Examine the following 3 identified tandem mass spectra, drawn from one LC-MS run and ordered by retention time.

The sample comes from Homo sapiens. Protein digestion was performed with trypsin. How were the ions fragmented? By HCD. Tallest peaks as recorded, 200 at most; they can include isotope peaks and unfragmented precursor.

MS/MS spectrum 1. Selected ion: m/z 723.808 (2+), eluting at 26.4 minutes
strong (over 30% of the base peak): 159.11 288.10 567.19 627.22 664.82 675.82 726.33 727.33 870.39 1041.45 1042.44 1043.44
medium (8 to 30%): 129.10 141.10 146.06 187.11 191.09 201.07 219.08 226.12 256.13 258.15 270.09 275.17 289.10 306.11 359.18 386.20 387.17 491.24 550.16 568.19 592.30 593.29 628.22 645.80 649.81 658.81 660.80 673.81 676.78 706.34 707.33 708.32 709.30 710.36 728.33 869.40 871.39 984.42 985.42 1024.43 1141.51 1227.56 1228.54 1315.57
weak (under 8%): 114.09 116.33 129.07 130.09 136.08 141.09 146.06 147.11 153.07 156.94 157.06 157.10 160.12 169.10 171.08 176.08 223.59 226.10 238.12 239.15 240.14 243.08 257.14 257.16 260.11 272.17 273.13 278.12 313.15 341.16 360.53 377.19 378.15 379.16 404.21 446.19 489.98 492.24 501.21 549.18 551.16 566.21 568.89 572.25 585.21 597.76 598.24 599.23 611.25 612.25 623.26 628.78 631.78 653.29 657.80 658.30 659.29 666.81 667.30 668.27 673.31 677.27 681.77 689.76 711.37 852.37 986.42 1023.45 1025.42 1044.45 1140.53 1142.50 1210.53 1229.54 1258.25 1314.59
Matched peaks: 147.11 -> y(1) | 275.17 -> y(2) | 404.21 -> y(3) | 491.24 -> y(4) | 592.30 -> y(5) | 707.33 -> y(6) | 870.39 -> y(7) | 985.42 -> y(8) | 1042.44 -> y(9) | 1141.51 -> y(10) | 1228.54 -> y(11) | 1315.57 -> y(12) | 658.30 -> y(12) 2+ | 219.08 -> b(2) | 306.11 -> b(3) | 129.10 -> y(1)-H2O | 130.09 -> y(1)-NH3 | 257.16 -> y(2)-H2O | 258.15 -> y(2)-NH3 | 386.20 -> y(3)-H2O | 852.37 -> y(7)-H2O | 1024.43 -> y(9)-H2O | 1210.53 -> y(11)-H2O | 201.07 -> b(2)-H2O | 288.10 -> b(3)-H2O | 387.17 -> b(4)-H2O | 191.09 -> a(2) | 278.12 -> a(3) | 446.19 -> internal TSEQ | 136.08 -> immonium Y | 289.10 -> b(3)-H2O iso1 | 492.24 -> y(4) iso1 | 871.39 -> y(7) iso1 | 1025.42 -> y(9)-H2O iso1 | 1043.44 -> y(9) iso1 | 1044.45 -> y(9) iso2 | 1142.50 -> y(10) iso1 | 1229.54 -> y(11) iso1
Shortlist:
* MSSVGDYN(deam)TSEQK (0.99)
Species: Homo sapiens | Measured neutral mass: 1445.601 Da

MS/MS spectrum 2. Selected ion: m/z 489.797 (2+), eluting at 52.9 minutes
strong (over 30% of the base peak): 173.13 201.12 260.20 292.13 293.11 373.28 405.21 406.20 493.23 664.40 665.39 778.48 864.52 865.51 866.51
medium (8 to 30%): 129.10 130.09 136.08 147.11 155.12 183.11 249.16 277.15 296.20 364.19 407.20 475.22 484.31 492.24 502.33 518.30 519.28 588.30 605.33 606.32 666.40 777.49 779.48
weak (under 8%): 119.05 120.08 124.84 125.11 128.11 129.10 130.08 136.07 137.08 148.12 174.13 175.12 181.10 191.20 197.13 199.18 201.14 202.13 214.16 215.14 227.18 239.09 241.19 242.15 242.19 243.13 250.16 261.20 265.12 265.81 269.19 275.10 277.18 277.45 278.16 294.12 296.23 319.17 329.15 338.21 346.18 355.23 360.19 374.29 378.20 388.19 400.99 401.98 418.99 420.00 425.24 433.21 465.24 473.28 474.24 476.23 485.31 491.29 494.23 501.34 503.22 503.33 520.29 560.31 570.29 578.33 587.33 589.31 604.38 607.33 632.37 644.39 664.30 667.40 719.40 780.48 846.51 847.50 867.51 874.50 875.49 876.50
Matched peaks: 147.11 -> y(1) | 260.20 -> y(2) | 373.28 -> y(3) | 502.33 -> y(4) | 665.39 -> y(5) | 778.48 -> y(6) | 865.51 -> y(7) | 201.12 -> b(2) | 606.32 -> b(5) | 719.40 -> b(6) | 129.10 -> y(1)-H2O | 130.09 -> y(1)-NH3 | 242.19 -> y(2)-H2O | 484.31 -> y(4)-H2O | 847.50 -> y(7)-H2O | 183.11 -> b(2)-H2O | 296.20 -> b(3)-H2O | 588.30 -> b(5)-H2O | 173.13 -> a(2) | 199.18 -> internal II-CO | 215.14 -> internal Q(deam)I-CO | 227.18 -> internal II | 243.13 -> internal Q(deam)I | 249.16 -> internal IY-CO | 277.15 -> internal IY | 346.18 -> internal SIY-H2O | 364.19 -> internal SIY | 406.20 -> internal IYQ(deam) | 493.23 -> internal SIYQ(deam) | 519.28 -> internal IYQ(deam)I | 136.08 -> immonium Y | 137.08 -> immonium Y iso1 | 148.12 -> y(1) iso1 | 174.13 -> a(2) iso1 | 202.13 -> b(2) iso1 | 250.16 -> internal IY-CO iso1 | 261.20 -> y(2) iso1 | 278.16 -> internal IY iso1 | 374.29 -> y(3) iso1 | 407.20 -> internal IYQ(deam) iso1 | 485.31 -> y(4)-H2O iso1 | 494.23 -> internal SIYQ(deam) iso1 | 503.33 -> y(4) iso1 | 520.29 -> internal IYQ(deam)I iso1 | 607.33 -> b(5) iso1 | 666.40 -> y(5) iso1 | 667.40 -> y(5) iso2 | 779.48 -> y(6) iso1 | 780.48 -> y(6) iso2 | 866.51 -> y(7) iso1 | 867.51 -> y(7) iso2
Shortlist:
* ISIYQ(deam)IIK (0.99)
Species: Homo sapiens | Measured neutral mass: 977.579 Da

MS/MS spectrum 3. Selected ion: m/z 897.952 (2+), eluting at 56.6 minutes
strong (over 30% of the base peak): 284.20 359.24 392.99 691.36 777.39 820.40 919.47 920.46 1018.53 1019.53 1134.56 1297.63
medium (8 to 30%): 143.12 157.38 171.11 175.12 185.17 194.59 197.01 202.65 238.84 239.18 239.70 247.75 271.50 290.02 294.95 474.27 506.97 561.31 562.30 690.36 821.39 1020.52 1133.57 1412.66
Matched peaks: 175.12 -> y(1) | 359.24 -> y(3) | 474.27 -> y(4) | 561.31 -> y(5) | 821.39 -> y(7) | 920.46 -> y(8) | 1134.56 -> y(10) | 1297.63 -> y(11) | 1412.66 -> y(12) | 171.11 -> b(2) | 284.20 -> b(3) | 143.12 -> a(2)
Shortlist:
* LGLVDYDVVEMSN(deam)LAR (0.99)
Species: Homo sapiens | Measured neutral mass: 1793.889 Da